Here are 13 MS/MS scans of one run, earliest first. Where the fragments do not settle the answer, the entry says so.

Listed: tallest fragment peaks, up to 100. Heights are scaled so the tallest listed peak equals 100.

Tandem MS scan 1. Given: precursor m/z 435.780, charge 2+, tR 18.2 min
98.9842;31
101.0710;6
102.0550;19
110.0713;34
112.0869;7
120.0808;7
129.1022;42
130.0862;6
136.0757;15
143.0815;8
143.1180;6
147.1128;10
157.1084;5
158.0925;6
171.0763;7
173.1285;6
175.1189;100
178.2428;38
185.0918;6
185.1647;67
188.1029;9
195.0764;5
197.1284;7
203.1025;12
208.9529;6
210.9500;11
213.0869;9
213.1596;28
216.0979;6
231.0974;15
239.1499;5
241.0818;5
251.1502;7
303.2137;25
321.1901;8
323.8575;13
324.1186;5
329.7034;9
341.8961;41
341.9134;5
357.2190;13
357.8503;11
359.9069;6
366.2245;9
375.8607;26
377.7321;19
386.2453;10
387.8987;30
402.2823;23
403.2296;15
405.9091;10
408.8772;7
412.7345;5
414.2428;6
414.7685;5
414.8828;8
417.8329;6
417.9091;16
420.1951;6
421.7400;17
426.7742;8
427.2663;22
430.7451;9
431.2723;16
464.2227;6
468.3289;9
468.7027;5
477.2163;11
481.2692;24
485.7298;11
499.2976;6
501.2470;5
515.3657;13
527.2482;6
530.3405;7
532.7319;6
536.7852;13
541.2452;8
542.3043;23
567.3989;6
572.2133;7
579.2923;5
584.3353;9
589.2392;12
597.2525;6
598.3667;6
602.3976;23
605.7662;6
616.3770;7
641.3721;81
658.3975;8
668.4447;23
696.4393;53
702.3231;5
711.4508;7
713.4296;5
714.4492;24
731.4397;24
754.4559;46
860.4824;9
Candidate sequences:
#1 VLVRVER | probable
Protein: Laminin subunit alpha-5 (LAMA5, O15230); Precursor neutral mass: 869.545 Da
Ions assigned: 102.0550: immonium E, 112.0869: immonium R-NH3, 157.1084: y1-H2O, 158.0925: y1-NH3, 175.1189: y1, 185.1647: a2, 213.1596: b2, 321.1901: y5-NH3²⁺, 329.7034: y5²⁺, 377.7321: y6-NH3²⁺, 386.2453: y6²⁺, 403.2296: y3, 426.7742: prec-H2O²⁺, 427.2663: prec-NH3²⁺, 468.3289: b4, 542.3043: y4-NH3, 567.3989: b5, 641.3721: y5-NH3, 658.3975: y5, 668.4447: a6, 696.4393: b6, 754.4559: y6-NH3

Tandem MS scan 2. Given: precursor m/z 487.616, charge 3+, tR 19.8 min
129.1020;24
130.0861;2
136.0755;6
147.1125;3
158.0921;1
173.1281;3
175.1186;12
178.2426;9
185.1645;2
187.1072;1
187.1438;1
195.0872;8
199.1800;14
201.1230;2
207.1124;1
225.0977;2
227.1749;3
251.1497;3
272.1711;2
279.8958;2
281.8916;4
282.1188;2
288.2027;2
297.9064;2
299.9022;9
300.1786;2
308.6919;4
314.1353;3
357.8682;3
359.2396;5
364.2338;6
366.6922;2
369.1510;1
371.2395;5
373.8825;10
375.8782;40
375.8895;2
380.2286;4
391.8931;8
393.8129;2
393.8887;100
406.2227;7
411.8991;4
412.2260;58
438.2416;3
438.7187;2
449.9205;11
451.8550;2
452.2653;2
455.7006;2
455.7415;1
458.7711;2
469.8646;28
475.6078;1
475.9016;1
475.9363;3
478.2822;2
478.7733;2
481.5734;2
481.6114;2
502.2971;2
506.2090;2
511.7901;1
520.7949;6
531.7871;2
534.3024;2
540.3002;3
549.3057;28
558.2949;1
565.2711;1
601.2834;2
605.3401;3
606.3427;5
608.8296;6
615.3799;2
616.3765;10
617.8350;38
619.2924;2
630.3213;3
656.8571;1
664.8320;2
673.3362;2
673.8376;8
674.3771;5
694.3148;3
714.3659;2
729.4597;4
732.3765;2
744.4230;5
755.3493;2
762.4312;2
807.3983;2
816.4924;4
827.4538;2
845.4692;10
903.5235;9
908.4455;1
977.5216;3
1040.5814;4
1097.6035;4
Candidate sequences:
#1 LLHGHSSLKEALR | secure
Protein: Leucine--tRNA ligase, mitochondrial (LARS2, Q15031); Precursor neutral mass: 1459.826 Da
Ions assigned: 158.0921: y1-NH3, 175.1186: y1, 199.1800: a2, 227.1749: b2, 282.1188: GHS internal, 288.2027: y2, 300.1786: y5-NH3²⁺, 308.6919: y5²⁺, 359.2396: y3, 364.2338: b3, 366.6922: b7²⁺, 369.1510: GHSS internal, 412.2260: y11³⁺, 449.9205: y12³⁺, 452.2653: y8²⁺, 478.7733: b9-NH3²⁺, 481.6114: prec-H2O³⁺, 511.7901: y9-H2O²⁺, 520.7949: y9²⁺, 540.3002: b5-H2O, 549.3057: y10²⁺, 608.8296: y11-H2O²⁺, 616.3765: y5, 617.8350: y11²⁺, 674.3771: y12²⁺, 714.3659: b7-H2O, 729.4597: y6, 732.3765: b7, 816.4924: y7, 827.4538: b8-H2O, 845.4692: b8, 903.5235: y8, 1040.5814: y9, 1097.6035: y10

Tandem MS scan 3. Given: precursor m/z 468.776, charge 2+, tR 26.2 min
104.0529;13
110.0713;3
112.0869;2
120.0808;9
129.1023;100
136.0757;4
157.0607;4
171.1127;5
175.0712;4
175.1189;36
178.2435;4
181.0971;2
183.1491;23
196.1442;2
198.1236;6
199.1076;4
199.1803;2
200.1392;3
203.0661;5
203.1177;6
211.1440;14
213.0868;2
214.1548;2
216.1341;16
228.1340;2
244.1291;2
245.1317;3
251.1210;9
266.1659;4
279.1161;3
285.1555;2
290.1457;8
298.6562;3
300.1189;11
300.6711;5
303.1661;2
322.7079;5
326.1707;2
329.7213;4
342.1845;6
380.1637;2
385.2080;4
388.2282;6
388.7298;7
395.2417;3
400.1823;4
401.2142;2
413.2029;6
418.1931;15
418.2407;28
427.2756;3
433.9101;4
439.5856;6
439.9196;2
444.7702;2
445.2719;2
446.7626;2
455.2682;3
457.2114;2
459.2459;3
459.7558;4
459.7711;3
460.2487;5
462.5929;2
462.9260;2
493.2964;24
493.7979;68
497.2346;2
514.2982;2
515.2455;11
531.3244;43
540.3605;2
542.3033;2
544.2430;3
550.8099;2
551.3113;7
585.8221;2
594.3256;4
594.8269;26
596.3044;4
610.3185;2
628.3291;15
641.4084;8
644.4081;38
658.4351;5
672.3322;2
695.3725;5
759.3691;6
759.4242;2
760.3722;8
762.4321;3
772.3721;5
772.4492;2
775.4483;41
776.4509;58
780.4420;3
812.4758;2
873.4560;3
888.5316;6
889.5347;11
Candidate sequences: unassigned
Precursor neutral mass: 935.537 Da
Several fragments fit a peptide of similar m/z: SKSDPIMLLKDR [z=3] - 175.1189: y1, 216.1341: b2, 290.1457: y2, 303.1661: b3, 418.1931: b4, 418.2407: y3, 515.2455: b5, 531.3244: y4, 628.3291: b6, 644.4081: y5, 759.3691: b7, 775.4483: y6, 888.5316: y7

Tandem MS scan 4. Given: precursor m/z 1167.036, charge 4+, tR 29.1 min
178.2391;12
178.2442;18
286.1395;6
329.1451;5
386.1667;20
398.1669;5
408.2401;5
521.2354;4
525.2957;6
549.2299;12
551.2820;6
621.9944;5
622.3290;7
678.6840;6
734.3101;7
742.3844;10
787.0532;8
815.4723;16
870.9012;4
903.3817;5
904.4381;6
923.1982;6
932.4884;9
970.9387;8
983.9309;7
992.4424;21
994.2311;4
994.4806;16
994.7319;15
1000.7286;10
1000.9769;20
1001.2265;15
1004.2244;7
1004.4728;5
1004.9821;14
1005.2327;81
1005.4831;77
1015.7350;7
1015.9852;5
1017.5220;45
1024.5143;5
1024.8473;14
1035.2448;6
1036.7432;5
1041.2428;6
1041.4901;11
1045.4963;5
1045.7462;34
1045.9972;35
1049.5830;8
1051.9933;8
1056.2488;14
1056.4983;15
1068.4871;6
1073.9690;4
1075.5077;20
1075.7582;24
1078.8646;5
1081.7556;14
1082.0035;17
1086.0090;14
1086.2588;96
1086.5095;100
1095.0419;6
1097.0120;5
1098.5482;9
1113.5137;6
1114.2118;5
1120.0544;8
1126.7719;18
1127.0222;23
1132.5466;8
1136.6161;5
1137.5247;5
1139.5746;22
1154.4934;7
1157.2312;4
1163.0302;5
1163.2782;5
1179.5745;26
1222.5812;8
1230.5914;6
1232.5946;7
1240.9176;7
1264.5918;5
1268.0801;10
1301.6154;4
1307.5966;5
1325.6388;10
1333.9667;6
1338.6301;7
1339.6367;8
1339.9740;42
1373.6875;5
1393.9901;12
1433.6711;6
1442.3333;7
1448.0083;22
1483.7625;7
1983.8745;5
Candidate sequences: unidentified
Precursor neutral mass: 4664.115 Da

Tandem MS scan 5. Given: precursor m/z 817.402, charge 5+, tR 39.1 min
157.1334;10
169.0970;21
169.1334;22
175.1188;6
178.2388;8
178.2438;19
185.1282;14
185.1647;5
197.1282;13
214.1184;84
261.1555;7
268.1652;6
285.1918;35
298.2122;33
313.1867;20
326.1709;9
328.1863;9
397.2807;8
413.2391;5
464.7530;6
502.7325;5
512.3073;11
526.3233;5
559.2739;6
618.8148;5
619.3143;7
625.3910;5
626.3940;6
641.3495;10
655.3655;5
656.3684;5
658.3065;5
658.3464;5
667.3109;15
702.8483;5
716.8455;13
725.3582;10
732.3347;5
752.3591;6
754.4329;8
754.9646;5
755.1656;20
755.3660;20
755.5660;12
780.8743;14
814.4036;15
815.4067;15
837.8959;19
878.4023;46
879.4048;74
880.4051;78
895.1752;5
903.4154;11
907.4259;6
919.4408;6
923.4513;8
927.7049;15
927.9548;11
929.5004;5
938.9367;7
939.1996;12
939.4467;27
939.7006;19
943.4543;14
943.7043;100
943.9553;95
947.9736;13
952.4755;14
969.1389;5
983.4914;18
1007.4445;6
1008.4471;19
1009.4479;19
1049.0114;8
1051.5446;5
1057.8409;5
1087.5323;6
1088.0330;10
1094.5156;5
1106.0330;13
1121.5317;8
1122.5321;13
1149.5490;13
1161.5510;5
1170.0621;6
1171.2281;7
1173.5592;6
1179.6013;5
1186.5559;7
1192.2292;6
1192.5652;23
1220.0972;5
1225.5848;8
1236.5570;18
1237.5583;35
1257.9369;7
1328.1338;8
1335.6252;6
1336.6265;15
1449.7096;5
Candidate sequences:
#1 AAAVPVEFQEHHLSEVQNMASEEKLEQVLSSM[+15.9949]KENK | probable
Protein: Isocitrate dehydrogenase [NAD] subunit beta, mitochondrial (IDH3B, O43837); Precursor neutral mass: 4081.974 Da
Ions assigned: 214.1184: b3, 261.1555: y2, 285.1918: a4, 313.1867: b4, 702.8483: y12-NH3²⁺, 752.3591: y6, 814.4036: b15-H2O²⁺, 927.9548: b17-H2O²⁺, 947.9736: y16²⁺, 952.4755: y8, 983.4914: y17²⁺, 1049.0114: y18²⁺, 1051.5446: y9, 1106.0330: y19²⁺, 1170.0621: y20²⁺, 1192.2292: y30³⁺, 1192.5652: y30³⁺ isotope
Looks chimeric with: AILVDLEPGTM[+15.9949]DSVR [z=2] - 175.1188: y1, 185.1282: b2, 298.2122: b3, 397.2807: b4, 512.3073: b5, 625.3910: b6, 754.4329: b7, 878.4023: y8, 1007.4445: y9

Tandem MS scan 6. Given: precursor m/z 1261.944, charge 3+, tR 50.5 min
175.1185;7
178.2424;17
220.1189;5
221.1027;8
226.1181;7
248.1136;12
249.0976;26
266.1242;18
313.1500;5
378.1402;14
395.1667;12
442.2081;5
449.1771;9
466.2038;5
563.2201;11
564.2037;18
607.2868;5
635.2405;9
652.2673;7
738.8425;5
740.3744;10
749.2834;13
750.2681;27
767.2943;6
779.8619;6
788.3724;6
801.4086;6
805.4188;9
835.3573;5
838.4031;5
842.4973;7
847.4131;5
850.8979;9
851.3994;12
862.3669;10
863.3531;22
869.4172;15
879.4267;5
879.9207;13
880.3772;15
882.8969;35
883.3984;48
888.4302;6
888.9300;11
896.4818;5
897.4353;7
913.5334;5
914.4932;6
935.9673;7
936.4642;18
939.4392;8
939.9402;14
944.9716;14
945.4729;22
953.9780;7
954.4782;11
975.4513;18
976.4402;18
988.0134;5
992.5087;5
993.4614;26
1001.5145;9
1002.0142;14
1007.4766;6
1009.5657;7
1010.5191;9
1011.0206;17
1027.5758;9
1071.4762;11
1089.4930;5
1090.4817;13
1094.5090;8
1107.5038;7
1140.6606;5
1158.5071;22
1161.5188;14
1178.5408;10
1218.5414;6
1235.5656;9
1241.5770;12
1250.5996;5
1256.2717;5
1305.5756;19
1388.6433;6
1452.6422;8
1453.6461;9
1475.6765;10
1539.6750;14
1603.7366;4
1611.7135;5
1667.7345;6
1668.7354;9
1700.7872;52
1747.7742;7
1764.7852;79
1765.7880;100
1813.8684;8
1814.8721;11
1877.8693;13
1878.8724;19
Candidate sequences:
#1 QHEADADLINAGKETVTILPGASFFSSDESFAM[+15.9949]IR | secure
Protein: Succinyl-CoA:3-ketoacid coenzyme A transferase 1, mitochondrial (OXCT1, P55809); Precursor neutral mass: 3782.810 Da
Ions assigned: 175.1185: y1, 226.1181: PGA internal, 248.1136: b2-H2O, 249.0976: b2-NH3, 266.1242: b2, 313.1500: PGAS internal, 378.1402: b3-NH3, 395.1667: b3, 449.1771: b4-NH3, 466.2038: b4, 563.2201: b5-H2O, 564.2037: b5-NH3, 607.2868: PGASFF internal, 635.2405: b6-NH3, 652.2673: b6, 740.3744: y6, 749.2834: b7-H2O, 750.2681: b7-NH3, 767.2943: b7, 788.3724: b15-H2O²⁺, 805.4188: y7-CH4SO, 838.4031: b16-NH3²⁺, 850.8979: y16-CH4SO²⁺, 851.3994: y7-H2O, 862.3669: b8-H2O, 863.3531: b8-NH3, 869.4172: y7, 880.3772: b8, 882.8969: y16²⁺, 883.3984: y16²⁺ isotope, 888.4302: b17-H2O²⁺, 888.9300: b17-NH3²⁺, 897.4353: b17²⁺, 939.4392: y17²⁺, 939.9402: y17²⁺ isotope, 944.9716: b18-H2O²⁺, 945.4729: b18-H2O²⁺ isotope, 953.9780: b18²⁺, 954.4782: b18²⁺ isotope, 975.4513: b9-H2O, 976.4402: b9-NH3, 993.4614: b9, 1001.5145: b19-H2O²⁺, 1002.0142: b19-NH3²⁺, 1007.4766: y9-CH4SO, 1010.5191: b19²⁺, 1011.0206: b19²⁺ isotope, 1071.4762: y9, 1089.4930: b10-H2O, 1090.4817: b10-NH3, 1094.5090: y10-CH4SO, 1107.5038: b10, 1158.5071: y10, 1161.5188: b11-NH3, 1178.5408: b11, 1218.5414: b12-NH3, 1235.5656: b12, 1241.5770: y11-CH4SO, 1256.2717: prec-NH3³⁺, 1305.5756: y11, 1388.6433: y12-CH4SO, 1452.6422: y12, 1453.6461: y12 isotope, 1475.6765: b14-NH3, 1539.6750: y13, 1603.7366: y15-CH4SO, 1667.7345: y15, 1668.7354: y15 isotope, 1700.7872: y16-CH4SO, 1747.7742: y16-NH3, 1764.7852: y16, 1765.7880: y16 isotope, 1813.8684: y17-CH4SO, 1814.8721: y17-CH4SO isotope, 1877.8693: y17, 1878.8724: y17 isotope

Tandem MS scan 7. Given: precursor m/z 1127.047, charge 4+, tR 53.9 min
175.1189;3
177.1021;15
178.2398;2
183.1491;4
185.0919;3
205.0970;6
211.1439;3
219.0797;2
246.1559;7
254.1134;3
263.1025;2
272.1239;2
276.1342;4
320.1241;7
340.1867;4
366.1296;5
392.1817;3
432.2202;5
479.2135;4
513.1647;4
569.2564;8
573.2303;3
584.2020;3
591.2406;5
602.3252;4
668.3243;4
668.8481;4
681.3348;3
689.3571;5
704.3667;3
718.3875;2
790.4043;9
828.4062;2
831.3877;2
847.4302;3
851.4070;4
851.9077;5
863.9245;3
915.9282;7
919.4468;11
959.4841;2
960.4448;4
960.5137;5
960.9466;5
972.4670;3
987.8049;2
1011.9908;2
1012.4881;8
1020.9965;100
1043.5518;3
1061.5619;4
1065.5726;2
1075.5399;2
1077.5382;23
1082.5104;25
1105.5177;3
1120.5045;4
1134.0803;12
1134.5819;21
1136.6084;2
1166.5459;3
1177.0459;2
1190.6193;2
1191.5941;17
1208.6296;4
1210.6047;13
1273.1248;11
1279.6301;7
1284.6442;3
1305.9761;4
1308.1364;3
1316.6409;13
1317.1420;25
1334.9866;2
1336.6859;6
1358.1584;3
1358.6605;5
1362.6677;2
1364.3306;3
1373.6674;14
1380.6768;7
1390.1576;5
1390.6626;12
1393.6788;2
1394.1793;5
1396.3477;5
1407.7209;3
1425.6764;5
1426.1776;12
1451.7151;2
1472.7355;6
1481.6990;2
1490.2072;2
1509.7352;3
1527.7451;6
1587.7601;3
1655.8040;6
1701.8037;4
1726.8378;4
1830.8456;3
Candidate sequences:
#1 GFDPSSPVLHELTFQAM[+15.9949]SYDLLPIENDVYKYETSGIGEAR | secure
Protein: Syntaxin-binding protein 1 (STXBP1, P61764); Precursor neutral mass: 4504.159 Da
Ions assigned: 175.1189: y1, 177.1021: a2, 183.1491: LP-CO internal, 185.0919: PS internal, 205.0970: b2, 211.1439: LP internal, 219.0797: AM[+15.9949] internal, 246.1559: y2, 254.1134: PSS-H2O internal, 263.1025: FD internal, 272.1239: PSS internal, 276.1342: FQ internal, 320.1241: b3, 340.1867: PIE internal, 366.1296: SYD internal, 392.1817: YDL internal, 432.2202: y4, 479.2135: SYDL internal, 513.1647: M[+15.9949]SYD internal, 569.2564: PIEND internal, 573.2303: b6-H2O, 591.2406: b6, 602.3252: y6, 668.3243: PIENDV internal, 689.3571: y7, 790.4043: y8, 828.4062: b15²⁺, 851.4070: y15²⁺, 851.9077: y15²⁺ isotope, 863.9245: b16²⁺, 915.9282: y16²⁺, 919.4468: y9, 972.4670: y17²⁺, 1011.9908: y18-H2O²⁺, 1012.4881: y18-NH3²⁺, 1020.9965: y18²⁺, 1077.5382: y19²⁺, 1082.5104: y10, 1134.0803: y20²⁺, 1134.5819: y20²⁺ isotope, 1166.5459: b11, 1191.5941: y21²⁺, 1210.6047: y11, 1273.1248: y22²⁺, 1279.6301: b12, 1308.1364: y23-NH3²⁺, 1316.6409: y23²⁺, 1317.1420: y23²⁺ isotope, 1358.1584: y24-CH4SO²⁺, 1358.6605: b36³⁺, 1362.6677: b13-H2O, 1373.6674: y12, 1380.6768: b13, 1390.1576: y24²⁺, 1390.6626: y24²⁺ isotope, 1393.6788: b25-H2O²⁺, 1394.1793: b25-H2O²⁺ isotope, 1425.6764: y25²⁺, 1426.1776: y25²⁺ isotope, 1472.7355: y13, 1509.7352: b14-H2O, 1527.7451: b14, 1587.7601: y14, 1655.8040: b15, 1701.8037: y15, 1726.8378: b16, 1830.8456: y16

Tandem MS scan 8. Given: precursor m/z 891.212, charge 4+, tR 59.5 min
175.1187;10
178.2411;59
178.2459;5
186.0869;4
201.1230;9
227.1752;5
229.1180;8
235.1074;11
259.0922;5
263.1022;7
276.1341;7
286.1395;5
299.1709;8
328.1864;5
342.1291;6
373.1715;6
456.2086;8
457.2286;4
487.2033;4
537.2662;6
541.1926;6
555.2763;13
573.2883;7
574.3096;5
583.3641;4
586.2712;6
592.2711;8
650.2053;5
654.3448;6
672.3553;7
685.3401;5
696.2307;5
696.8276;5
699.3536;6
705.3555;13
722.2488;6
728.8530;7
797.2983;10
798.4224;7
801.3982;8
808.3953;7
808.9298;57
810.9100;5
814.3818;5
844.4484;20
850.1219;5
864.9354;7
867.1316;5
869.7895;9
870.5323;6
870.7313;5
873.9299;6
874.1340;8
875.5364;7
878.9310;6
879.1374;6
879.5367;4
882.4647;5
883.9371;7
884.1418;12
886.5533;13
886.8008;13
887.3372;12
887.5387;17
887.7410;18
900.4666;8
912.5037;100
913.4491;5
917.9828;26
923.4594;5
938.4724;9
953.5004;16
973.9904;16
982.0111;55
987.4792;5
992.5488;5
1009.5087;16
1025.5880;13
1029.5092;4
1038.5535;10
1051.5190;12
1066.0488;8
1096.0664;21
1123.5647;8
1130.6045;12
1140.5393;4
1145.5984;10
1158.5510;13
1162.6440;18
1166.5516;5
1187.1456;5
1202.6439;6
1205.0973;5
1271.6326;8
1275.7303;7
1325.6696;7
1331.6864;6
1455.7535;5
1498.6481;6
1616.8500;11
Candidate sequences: not identified
Precursor neutral mass: 3560.819 Da
Several fragments fit a peptide of similar m/z: AAETTVVEVEEIVDIGAFAPEDIHIPQIYVHR [z=4] - 175.1187: y1, 373.1715: b4, 573.2883: b6, 574.3096: y4, 672.3553: b7, 801.3982: b8, 900.4666: b9, 912.5037: y7, 1025.5880: y8, 1029.5092: b10, 1158.5510: b11, 1162.6440: y9, 1271.6326: b12, 1275.7303: y10, 1616.8500: y13

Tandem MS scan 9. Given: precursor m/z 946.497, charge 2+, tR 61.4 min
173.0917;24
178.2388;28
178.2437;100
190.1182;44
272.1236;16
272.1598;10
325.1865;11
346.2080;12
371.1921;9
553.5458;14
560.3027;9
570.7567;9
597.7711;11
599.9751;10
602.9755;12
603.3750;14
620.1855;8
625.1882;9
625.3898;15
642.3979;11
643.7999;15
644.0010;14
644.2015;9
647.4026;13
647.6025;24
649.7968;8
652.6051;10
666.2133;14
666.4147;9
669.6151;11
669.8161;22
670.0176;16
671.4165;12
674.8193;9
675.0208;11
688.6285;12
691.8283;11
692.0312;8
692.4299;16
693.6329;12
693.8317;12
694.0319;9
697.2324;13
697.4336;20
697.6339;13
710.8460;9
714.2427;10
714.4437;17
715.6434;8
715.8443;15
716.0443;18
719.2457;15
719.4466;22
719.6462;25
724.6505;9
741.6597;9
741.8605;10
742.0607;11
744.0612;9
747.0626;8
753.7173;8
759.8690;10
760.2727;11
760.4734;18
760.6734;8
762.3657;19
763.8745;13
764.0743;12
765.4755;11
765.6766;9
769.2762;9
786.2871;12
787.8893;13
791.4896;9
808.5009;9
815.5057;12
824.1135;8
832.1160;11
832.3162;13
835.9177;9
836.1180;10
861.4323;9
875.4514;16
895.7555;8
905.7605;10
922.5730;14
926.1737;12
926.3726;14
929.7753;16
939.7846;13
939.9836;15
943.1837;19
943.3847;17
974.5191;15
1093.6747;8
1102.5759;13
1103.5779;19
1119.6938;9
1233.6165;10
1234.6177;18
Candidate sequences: no reliable match
Precursor neutral mass: 1890.979 Da

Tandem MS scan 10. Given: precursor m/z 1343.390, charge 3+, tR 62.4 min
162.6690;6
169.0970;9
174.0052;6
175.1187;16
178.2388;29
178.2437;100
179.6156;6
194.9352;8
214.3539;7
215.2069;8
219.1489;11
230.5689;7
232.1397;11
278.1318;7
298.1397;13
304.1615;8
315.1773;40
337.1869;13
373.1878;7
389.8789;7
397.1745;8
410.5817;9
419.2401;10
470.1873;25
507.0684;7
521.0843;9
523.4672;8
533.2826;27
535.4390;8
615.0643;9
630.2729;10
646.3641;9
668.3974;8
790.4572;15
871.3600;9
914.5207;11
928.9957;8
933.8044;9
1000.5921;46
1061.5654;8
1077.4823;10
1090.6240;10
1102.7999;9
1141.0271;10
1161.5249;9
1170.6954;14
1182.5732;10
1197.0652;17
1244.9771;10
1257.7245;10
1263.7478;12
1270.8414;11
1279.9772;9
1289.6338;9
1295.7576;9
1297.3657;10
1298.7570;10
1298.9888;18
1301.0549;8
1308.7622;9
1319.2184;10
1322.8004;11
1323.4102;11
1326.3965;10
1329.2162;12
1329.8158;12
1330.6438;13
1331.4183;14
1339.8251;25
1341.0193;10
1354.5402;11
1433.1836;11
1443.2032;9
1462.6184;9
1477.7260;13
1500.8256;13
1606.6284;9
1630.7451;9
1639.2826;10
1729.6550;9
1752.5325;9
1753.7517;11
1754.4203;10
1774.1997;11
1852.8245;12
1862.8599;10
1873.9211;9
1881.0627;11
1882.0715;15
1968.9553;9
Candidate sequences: no peptide assigned
Precursor neutral mass: 4027.148 Da

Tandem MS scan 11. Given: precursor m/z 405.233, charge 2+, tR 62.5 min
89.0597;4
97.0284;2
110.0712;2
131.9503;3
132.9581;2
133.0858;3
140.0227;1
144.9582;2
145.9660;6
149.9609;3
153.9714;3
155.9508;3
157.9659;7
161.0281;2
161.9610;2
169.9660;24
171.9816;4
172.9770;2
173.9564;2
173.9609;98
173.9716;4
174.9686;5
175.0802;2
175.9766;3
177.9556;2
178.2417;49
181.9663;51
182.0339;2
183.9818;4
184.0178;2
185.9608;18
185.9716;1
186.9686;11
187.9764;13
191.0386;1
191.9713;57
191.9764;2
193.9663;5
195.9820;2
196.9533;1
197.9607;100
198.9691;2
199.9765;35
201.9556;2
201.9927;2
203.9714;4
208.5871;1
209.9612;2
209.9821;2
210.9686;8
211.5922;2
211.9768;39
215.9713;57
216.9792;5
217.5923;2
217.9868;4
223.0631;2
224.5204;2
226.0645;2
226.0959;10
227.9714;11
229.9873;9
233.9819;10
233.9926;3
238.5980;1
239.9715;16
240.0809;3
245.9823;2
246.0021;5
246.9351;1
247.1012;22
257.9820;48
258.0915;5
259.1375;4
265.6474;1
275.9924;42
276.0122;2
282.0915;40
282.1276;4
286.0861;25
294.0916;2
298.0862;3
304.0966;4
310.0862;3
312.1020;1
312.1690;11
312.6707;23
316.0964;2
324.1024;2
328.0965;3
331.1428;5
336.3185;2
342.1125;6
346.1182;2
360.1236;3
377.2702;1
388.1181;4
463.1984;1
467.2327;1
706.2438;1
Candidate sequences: no peptide assigned
Precursor neutral mass: 808.451 Da

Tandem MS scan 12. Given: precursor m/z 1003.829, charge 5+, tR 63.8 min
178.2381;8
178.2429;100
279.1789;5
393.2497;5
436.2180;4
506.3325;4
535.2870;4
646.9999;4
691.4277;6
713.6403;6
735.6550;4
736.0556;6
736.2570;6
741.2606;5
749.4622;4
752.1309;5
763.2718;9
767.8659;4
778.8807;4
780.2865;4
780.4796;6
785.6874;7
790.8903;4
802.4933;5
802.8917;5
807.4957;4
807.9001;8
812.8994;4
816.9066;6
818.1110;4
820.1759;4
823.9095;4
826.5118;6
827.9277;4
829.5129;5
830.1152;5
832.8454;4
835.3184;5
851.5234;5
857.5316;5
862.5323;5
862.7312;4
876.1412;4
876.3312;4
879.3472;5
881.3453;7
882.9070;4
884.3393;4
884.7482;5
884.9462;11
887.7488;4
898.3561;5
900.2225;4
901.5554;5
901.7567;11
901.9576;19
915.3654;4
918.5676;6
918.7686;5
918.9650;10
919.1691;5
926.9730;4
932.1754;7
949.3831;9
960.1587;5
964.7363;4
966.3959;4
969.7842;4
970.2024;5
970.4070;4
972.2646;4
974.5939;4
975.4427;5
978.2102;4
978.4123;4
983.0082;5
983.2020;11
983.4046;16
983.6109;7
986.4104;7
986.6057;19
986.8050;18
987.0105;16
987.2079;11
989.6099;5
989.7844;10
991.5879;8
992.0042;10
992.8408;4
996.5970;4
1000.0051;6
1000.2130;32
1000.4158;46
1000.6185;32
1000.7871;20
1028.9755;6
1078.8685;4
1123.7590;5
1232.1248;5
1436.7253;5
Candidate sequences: none found
Precursor neutral mass: 5014.109 Da

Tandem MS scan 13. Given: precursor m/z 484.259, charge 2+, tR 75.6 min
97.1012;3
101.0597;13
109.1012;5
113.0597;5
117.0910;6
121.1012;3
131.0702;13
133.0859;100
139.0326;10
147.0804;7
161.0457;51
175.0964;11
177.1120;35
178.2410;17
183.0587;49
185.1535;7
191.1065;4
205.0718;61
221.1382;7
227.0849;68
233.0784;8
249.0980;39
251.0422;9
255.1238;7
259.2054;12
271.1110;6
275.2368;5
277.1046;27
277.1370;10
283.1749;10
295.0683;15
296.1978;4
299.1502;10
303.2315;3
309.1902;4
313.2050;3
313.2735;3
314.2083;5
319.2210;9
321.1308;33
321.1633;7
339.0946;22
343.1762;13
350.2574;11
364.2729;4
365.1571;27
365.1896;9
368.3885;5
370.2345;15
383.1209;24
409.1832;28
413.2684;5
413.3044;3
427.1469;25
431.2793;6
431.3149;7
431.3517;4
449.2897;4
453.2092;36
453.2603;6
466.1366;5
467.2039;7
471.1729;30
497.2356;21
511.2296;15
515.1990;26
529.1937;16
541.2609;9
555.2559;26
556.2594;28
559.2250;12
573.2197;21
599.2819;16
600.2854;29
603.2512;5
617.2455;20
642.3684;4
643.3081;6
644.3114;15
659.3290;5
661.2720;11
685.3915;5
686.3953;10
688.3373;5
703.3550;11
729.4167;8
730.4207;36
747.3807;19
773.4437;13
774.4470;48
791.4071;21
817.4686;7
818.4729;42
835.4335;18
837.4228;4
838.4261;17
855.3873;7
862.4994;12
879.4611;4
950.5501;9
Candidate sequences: no confident match
Precursor neutral mass: 966.503 Da

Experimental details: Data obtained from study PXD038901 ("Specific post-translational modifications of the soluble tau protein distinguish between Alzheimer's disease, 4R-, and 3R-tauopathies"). Sample species: Homo sapiens. The study asks whether post-translational modifications of soluble and aggregated tau distinguish Alzheimer's disease, 4R-tauopathies and 3R-tauopathies. Post mortem cortex from Alzheimer's disease, corticobasal degeneration, Pick's disease, frontotemporal lobar degeneration and non-demented control donors was split into sarkosyl-soluble and sarkosyl-insoluble fractions. These were analysed by untargeted and targeted LC-MS/MS. Proteolytic enzyme: trypsin. Run on Orbitrap Fusion Lumos, fragmented with HCD.